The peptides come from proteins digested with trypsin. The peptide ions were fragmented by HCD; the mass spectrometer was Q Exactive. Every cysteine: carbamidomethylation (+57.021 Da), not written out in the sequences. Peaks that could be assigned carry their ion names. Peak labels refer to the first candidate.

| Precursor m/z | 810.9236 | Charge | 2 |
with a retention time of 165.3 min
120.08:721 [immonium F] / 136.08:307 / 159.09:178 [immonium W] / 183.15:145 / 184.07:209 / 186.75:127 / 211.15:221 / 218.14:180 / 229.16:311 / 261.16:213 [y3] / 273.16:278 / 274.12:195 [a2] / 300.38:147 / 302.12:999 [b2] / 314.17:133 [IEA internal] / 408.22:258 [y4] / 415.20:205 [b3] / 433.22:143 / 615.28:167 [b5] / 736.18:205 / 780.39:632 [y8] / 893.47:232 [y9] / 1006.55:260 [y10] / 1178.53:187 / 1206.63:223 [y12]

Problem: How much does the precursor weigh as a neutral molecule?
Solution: 1619.833 Da, where the mass equals 2 times (m/z − 1.00728).

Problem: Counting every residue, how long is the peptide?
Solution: The peptide has 15 residues.

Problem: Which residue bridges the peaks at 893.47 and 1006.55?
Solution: That is a gap of 113.08, so it matches leucine or isoleucine (L/I) (residue mass 113.08).

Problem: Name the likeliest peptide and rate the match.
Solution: DWIEALLGESVFGGK
Match probability: 0.99
Other contenders: none